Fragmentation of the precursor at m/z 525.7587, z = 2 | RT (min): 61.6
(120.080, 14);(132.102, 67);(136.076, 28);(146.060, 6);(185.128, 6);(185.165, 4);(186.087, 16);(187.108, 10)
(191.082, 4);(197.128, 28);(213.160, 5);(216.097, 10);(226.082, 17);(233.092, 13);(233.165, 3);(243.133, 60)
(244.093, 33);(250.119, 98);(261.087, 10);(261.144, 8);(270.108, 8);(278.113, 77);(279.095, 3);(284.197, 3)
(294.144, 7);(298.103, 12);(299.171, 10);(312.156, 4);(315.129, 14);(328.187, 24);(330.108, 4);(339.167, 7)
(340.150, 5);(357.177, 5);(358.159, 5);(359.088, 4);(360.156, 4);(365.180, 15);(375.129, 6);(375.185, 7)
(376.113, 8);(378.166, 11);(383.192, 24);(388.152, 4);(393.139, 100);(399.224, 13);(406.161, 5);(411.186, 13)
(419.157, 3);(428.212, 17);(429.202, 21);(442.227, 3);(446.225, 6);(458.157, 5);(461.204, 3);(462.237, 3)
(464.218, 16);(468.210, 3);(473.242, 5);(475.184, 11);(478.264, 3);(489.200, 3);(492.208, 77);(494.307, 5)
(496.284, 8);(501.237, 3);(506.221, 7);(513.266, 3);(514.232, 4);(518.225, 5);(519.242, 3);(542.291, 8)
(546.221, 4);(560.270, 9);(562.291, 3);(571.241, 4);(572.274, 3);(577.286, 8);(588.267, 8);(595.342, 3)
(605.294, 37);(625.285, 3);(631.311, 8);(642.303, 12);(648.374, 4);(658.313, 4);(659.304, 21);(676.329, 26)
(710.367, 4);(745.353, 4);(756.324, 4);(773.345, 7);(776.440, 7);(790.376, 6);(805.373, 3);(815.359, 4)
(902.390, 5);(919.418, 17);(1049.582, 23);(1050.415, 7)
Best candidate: NYDVLANEI
Estimated confidence: very high, 99%
Also possible: none close
Modified residues: none; Molecular formula: C46H71N11O17; Calculated monoisotopic mass: 1049.5029 Da; Mass error: -0.1 ppm; Backbone bonds with an ion: 7 of 8; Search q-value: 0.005; Protein: N-alpha-acetyltransferase 16, NatA auxiliary subunit (NAA16, Q6N069); Position in protein: 856-864; Protein's organism: Homo sapiens
Ions assigned: 132.102 y(1), 261.144 y(2), 375.185 y(3), 446.225 y(4), 278.113 b(2), 393.139 b(3), 492.208 b(4), 605.294 b(5), 676.329 b(6), 790.376 b(7), 919.418 b(8), 243.133 y(2)-H2O, 357.177 y(3)-H2O, 358.159 y(3)-NH3, 428.212 y(4)-H2O, 429.202 y(4)-NH3, 261.087 b(2)-NH3, 375.129 b(3)-H2O, 376.113 b(3)-NH3, 475.184 b(4)-NH3, 588.267 b(5)-NH3, 658.313 b(6)-H2O, 659.304 b(6)-NH3, 773.345 b(7)-NH3, 902.390 b(8)-NH3, 250.119 a(2), 185.128 internal-LA, 185.165 internal-VL-CO, 186.087 internal-AN, 213.160 internal-VL, 216.097 internal-NE-CO, 226.082 internal-NE-H2O, 244.093 internal-NE, 279.095 internal-YD, 284.197 internal-VLA, 299.171 internal-LAN, 315.129 internal-ANE, 328.187 internal-DVL, 378.166 internal-YDV, 399.224 internal-DVLA, 136.076 imm. Y

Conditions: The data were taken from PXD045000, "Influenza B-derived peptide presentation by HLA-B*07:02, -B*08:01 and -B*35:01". Derived from Homo sapiens. Protease: none. Measured on Q Exactive.